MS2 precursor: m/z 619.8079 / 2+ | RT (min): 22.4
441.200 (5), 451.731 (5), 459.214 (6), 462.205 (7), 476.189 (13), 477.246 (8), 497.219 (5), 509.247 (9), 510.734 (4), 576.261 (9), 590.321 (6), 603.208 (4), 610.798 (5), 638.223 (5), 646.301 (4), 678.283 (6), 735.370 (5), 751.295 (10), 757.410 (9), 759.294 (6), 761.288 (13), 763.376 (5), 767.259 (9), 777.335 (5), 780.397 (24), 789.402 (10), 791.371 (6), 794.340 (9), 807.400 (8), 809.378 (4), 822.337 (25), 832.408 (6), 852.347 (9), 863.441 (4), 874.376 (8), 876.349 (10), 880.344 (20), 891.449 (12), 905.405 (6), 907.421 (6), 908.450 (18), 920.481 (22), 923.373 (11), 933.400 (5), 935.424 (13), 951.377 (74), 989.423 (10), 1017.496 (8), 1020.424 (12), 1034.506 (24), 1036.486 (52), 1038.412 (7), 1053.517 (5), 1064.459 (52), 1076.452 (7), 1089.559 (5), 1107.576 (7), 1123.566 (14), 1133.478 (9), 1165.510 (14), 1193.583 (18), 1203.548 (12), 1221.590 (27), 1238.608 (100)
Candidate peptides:
1) DSKQGKYLNW (prob. 0.99)
PTMs: none; Elemental formula: C56H83N15O17; Cleavages seen: 6 of 9; Source protein: Serine-protein kinase ATM (ATM, Q13315); Taxon: Homo sapiens
Fragment annotation:
441.200 b4-H2O
451.731 b8-H2O(2+)
459.214 b4
477.246 internal QGKY
509.247 b9-NH3(2+)
610.798 prec-H2O(2+)
763.376 y6-NH3
780.397 y6
789.402 b7-H2O
807.400 b7
891.449 y7-NH3
908.450 y7
920.481 b8
1017.496 b9-NH3
1034.506 b9
1123.566 y9
1238.608 prec

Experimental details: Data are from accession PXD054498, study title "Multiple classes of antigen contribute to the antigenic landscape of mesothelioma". The sample material stems from Homo sapiens. Conditions of this sample: material: pleural effusion cells; clinical group: epithelioid malignant pleural mesothelioma; extract: HLA class I peptides (W6/32 immunoprecipitation). Digestion enzyme: none used. The measurements were made on Bruker Daltonics timsTOF series.